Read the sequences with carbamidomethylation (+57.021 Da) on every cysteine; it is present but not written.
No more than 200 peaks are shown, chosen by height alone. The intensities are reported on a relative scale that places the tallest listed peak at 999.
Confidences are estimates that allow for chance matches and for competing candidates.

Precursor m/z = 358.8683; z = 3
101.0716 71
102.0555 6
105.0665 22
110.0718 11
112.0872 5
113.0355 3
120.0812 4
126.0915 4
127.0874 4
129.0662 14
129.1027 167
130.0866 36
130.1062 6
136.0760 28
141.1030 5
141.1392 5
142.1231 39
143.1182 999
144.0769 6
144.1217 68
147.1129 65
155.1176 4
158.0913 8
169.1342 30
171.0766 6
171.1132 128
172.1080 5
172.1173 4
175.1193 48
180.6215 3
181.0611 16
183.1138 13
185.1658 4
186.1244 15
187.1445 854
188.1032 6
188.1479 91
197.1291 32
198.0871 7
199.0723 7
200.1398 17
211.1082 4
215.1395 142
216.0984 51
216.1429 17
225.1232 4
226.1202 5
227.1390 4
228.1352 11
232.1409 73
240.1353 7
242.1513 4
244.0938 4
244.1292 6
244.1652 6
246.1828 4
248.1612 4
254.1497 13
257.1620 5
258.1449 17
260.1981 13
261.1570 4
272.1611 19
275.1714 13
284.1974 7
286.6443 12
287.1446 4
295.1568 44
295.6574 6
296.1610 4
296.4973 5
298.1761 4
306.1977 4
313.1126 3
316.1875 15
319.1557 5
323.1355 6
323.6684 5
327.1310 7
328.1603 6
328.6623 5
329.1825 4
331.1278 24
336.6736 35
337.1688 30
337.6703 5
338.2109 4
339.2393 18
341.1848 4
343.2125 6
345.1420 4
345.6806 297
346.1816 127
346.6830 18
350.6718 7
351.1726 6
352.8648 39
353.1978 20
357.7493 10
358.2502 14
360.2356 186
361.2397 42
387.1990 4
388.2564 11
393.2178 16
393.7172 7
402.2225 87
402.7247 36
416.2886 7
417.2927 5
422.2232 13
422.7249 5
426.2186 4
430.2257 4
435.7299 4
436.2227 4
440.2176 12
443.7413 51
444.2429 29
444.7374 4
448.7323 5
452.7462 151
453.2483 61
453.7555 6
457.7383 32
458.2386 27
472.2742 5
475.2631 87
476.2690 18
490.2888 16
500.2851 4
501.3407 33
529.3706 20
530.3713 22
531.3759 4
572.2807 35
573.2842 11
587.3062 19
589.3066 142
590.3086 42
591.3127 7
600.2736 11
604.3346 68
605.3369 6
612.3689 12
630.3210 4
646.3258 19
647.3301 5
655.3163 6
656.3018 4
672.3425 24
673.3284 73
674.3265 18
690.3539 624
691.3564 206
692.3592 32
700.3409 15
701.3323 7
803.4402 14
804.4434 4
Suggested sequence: GITITNDKGR (near certain, 99%)
Mods: none
Elemental formula: C44H79N15O16
Calculated mass: 1073.5829 Da
Bonds covered: 8 of 9
What each peak is: 175.1193 y1 | 232.1409 y2 | 180.6215 y3^2+ | 475.2631 y4 | 589.3066 y5 | 295.1568 y5^2+ | 690.3539 y6 | 345.6806 y6^2+ | 803.4402 y7 | 402.2225 y7^2+ | 452.7462 y8^2+ | 171.1132 b2 | 272.1611 b3 | 158.0913 y1-NH3 | 343.2125 y3-NH3 | 172.1080 y3-NH3^2+ | 572.2807 y5-NH3 | 286.6443 y5-NH3^2+ | 672.3425 y6-H2O | 673.3284 y6-NH3 | 336.6736 y6-H2O^2+ | 337.1688 y6-NH3^2+ | 393.2178 y7-H2O^2+ | 443.7413 y8-H2O^2+ | 500.2851 y9-H2O^2+ | 254.1497 b3-H2O | 143.1182 a2 | 244.1652 a3 | 352.8648 precursor-H2O^3+ | 186.1244 KG internal | 187.1445 IT-CO internal | 188.1032 TN-CO internal | 197.1291 IT-H2O internal | 198.0871 TN-H2O internal | 215.1395 IT internal | 216.0984 TN internal | 244.1292 DK internal | 298.1761 TIT-H2O internal | 313.1126 TND-H2O internal | 316.1875 TIT internal | 329.1825 ITN internal | 331.1278 TND internal | 112.0872 R-NH3 immonium | 144.1217 a2 iso1 | 172.1173 b2 iso1 | 188.1479 IT-CO internal iso1 | 216.1429 IT internal iso1 | 287.1446 y5-NH3^2+ iso1 | 295.6574 y5^2+ iso1 | 296.1610 y5^2+ iso2 | 337.6703 y6-NH3^2+ iso1 | 346.1816 y6^2+ iso1 | 346.6830 y6^2+ iso2 | 353.1978 precursor-H2O^3+ iso1 | 393.7172 y7-H2O^2+ iso1 | 402.7247 y7^2+ iso1 | 444.2429 y8-H2O^2+ iso1 | 453.2483 y8^2+ iso1 | 476.2690 y4 iso1 | 573.2842 y5-NH3 iso1 | 590.3086 y5 iso1 | 591.3127 y5 iso2 | 674.3265 y6-NH3 iso1 | 691.3564 y6 iso1 | 692.3592 y6 iso2 | 804.4434 y7 iso1

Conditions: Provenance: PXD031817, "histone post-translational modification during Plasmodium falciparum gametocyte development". Source species: Plasmodium falciparum 3D7. The study characterizes histone post-translational modifications in Plasmodium falciparum gametocytes across development. Histones were extracted from early (day 4, stage II), middle (day 8, stage III-IV) and late (day 12, stage V) gametocytes and analysed by mass spectrometry. Conditions of this sample: strain: 3D7; material: gametocytes; extract: acid-extracted histones, in-gel digest. The proteins underwent trypsin digestion. Measurements were performed with Q Exactive Plus as the instrument.